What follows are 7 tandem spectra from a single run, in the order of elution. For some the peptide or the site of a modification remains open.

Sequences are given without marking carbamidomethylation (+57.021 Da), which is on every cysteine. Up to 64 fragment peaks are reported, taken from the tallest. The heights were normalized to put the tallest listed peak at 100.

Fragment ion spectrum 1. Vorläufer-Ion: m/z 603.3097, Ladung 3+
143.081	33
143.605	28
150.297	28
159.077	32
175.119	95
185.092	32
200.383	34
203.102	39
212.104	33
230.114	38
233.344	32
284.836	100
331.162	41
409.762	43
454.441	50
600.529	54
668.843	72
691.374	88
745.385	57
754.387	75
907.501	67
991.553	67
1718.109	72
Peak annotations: 175.119 = y1 +R | 691.374 = y6 | 991.553 = y9 +TAK | 754.387 = y15 2+ | 143.081 = b2 +AA | 230.114 = b3 +S | 745.385 = y15-H2O 2+ | 212.104 = b3-H2O | 159.077 = int AS | 185.092 = int TT-H2O | 203.102 = int TT | 331.162 = int SAAT
Candidate sequences: {"AASAATTGADTAKSEATKR": "90%"}
Calculated mass: 1806.9072 Da
Protein match: Calnexin (MMYC01_207645, A0A175VV02)
Organism: Madurella mycetomatis
Measured neutral mass: 1806.907 Da

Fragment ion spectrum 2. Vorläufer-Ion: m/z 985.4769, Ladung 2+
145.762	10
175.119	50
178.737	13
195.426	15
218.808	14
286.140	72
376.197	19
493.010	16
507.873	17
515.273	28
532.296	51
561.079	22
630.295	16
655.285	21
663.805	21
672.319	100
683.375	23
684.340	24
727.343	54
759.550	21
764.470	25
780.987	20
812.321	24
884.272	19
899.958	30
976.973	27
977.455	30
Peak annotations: no ion series assigned
Candidate sequences: unidentified
Measured neutral mass: 1968.939 Da

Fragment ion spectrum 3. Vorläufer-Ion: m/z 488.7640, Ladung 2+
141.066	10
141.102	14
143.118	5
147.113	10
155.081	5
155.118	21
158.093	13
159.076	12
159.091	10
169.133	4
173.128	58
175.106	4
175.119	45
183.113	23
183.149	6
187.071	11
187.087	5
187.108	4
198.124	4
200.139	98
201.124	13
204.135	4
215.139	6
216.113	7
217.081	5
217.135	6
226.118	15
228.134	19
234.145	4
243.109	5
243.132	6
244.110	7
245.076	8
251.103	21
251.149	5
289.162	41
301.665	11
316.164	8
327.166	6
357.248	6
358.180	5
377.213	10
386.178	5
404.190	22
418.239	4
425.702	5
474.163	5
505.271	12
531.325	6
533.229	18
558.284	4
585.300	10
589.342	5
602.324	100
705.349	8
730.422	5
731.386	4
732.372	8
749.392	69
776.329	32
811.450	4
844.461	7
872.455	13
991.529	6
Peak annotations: 175.119 = y1 +R | 377.213 = y3 +TT | 505.271 = y4 +Q | 602.324 = y5 +P | 301.665 = y5 2+ | 749.392 = y6 +F | 228.134 = b2 +NI | 158.093 = y1-NH3 | 585.300 = y5-NH3 | 731.386 = y6-H2O | 732.372 = y6-NH3 | 844.461 = y7-H2O | 200.139 = a2 | 198.124 = int PQ-CO | 226.118 = int PQ | 327.166 = int PQT
Candidate sequences: {"NIFPQTTR": "80%"}
Measured neutral mass: 975.513 Da

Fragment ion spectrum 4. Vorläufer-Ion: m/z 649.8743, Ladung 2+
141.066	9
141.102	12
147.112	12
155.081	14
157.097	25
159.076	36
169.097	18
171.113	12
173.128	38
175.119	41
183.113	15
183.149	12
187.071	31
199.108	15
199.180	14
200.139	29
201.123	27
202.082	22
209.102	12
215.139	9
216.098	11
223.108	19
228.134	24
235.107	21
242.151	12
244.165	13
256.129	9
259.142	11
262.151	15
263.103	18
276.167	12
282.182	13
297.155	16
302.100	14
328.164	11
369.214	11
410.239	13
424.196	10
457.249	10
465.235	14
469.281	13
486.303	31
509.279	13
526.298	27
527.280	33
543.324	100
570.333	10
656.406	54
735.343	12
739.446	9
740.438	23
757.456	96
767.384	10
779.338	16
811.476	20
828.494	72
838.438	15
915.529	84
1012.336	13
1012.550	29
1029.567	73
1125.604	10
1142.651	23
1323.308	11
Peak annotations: 175.119 = y1 +R | 457.249 = y5 | 570.333 = y6 +L | 740.438 = y8 +GL | 811.476 = y9 +A | 201.123 = b2 +TV | 183.113 = b2-H2O | 173.128 = a2
Candidate sequences: {"TVTSVAGLLPGGAR": "75%"}
Measured neutral mass: 1297.734 Da

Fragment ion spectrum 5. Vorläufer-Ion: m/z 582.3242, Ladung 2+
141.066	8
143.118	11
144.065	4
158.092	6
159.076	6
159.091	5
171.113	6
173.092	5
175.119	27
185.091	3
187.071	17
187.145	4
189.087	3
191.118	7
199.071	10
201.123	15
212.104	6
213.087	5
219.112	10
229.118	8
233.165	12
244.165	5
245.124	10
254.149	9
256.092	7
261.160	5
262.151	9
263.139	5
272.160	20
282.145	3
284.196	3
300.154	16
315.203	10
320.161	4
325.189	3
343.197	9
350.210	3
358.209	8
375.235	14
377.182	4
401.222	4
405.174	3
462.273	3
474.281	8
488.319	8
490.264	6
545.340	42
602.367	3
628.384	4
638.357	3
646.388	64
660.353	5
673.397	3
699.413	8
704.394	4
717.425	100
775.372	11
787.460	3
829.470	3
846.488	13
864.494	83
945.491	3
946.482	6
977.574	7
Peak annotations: no ion series assigned
Candidate sequences: no reliable match
Measured neutral mass: 1162.634 Da

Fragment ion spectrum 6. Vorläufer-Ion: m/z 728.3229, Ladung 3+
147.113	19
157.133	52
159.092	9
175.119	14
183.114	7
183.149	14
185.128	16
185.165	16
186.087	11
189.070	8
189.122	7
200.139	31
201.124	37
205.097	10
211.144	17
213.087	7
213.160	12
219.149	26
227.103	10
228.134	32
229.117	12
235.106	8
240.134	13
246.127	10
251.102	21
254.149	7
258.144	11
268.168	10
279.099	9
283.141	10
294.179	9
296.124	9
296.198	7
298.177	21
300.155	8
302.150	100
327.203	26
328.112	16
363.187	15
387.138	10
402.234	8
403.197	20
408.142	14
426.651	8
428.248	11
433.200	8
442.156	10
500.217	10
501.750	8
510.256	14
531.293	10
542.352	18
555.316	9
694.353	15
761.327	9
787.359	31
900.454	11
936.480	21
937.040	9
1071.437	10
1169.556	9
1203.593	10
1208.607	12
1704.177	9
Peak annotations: 147.113 = y1 +K | 363.187 = y3 +SE | 510.256 = y4 +F | 787.359 = y7 +GGY | 900.454 = y8 +I | 185.128 = b2 +AL | 300.155 = b3 +D | 258.144 = y2-H2O | 157.133 = a2
Candidate sequences: {"ALDYEFHEDYIGGYFSEK": "90%"}
Calculated mass: 2181.9531 Da
Protein match: Orc1-like AAA ATPase domain-containing protein (MMYC01_205136, A0A175W7F8)
Organism: Madurella mycetomatis
Measured neutral mass: 2181.947 Da

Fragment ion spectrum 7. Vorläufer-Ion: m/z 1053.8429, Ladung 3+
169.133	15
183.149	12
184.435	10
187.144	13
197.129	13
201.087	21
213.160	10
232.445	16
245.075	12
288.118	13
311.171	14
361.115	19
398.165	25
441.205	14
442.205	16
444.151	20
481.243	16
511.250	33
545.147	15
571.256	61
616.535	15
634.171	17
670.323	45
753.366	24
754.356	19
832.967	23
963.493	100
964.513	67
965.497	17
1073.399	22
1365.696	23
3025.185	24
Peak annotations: no ion series assigned
Candidate sequences: unidentified
Measured neutral mass: 3158.507 Da

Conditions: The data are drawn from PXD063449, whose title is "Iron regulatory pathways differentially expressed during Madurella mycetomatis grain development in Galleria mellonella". The sample under study is from Madurella mycetomatis. Experimental condition: strain: MM55; material: mycelia; treatment: iron limitation; time: 7 days; medium: iron-deplete yeast nitrogen base with glucose and glutamine, pH 6.5; extract: SDS lysate, FASP tryptic digest. Proteolysis: trypsin. Acquired on Q Exactive with HCD.